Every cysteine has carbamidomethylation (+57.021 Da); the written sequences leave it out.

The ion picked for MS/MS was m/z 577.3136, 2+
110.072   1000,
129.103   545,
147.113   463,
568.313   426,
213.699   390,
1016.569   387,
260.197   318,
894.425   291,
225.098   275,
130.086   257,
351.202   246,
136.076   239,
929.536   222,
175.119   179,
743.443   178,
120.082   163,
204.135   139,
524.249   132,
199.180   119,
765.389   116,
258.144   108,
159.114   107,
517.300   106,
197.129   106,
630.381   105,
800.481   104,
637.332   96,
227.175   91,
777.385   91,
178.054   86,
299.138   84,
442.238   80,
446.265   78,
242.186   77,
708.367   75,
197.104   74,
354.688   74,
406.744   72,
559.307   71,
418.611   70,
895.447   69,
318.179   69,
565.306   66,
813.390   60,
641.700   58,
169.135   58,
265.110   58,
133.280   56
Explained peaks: y1 147.113 | y2 260.197 | y4 446.265 | y5 517.300 | y6 630.381 | y8 800.481 | y9 929.536 | y10 1016.569 | b2 225.098 | b5 524.249 | b6 637.332 | b7 708.367 | b7++ 354.688 | b8 765.389 | b9 894.425 | y1-H2O 129.103 | y1-NH3 130.086 | y2-H2O 242.186 | a2 197.104 | prec-H2O++ 568.313 | IL-CO internal 199.180 | IL internal 227.175 | imm. H 110.072
Peptide: HSEGILAGELK (confident, 99%)
Formula: C50H84N14O17
Monoisotopic mass: 1152.6139 Da
Mass error: -1.1 ppm
Explained intensity: 65%
Backbone bonds with an ion: 9 of 10
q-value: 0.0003
Order taken from the database: G4-I5

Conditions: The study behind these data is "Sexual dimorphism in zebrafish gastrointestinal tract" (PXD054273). Origin (species): Danio rerio. Sample conditions: material: gastrointestinal tract. The digest was prepared with trypsin. These are HCD spectra acquired on Q Exactive HF.